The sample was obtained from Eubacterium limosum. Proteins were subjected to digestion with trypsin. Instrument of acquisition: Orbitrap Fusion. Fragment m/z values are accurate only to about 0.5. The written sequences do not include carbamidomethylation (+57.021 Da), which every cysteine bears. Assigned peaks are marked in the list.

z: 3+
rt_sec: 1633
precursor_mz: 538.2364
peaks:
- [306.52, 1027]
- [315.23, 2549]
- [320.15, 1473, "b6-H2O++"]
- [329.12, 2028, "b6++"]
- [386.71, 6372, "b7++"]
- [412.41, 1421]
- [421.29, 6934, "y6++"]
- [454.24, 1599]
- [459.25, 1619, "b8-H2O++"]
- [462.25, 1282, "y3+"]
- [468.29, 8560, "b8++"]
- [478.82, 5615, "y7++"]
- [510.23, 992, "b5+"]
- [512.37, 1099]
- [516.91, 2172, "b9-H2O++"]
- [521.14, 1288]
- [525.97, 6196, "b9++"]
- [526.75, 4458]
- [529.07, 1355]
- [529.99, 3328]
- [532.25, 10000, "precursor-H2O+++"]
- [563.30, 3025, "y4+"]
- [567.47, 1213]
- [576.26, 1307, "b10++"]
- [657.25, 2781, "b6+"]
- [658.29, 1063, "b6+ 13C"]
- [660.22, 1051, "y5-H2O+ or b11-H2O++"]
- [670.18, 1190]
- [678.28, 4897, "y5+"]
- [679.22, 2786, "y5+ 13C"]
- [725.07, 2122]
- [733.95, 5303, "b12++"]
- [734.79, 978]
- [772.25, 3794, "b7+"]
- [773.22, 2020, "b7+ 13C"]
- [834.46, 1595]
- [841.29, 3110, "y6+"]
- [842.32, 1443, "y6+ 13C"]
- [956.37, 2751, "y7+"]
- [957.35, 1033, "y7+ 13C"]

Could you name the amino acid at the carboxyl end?
K (lysine).

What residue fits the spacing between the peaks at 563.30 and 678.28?
Delta = 114.98; match: aspartate (D) (residue mass 115.03).

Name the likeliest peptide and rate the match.
AHAETFDYDTWEK
Match confidence: 99%

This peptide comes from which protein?
Sn-glycerol-1-phosphate dehydrogenase (PTZ04_00180, A0ABT5UIC9), residues 330 to 342 (other genes whose proteins hold it: 2).

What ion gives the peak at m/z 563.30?
Assignment for m/z 563.30: y4+, i.e. the last 4 residues (TWEK), charge 1+.

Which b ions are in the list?
b5, b6, b7, b8, b9, b10 and b12.

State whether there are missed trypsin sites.
No.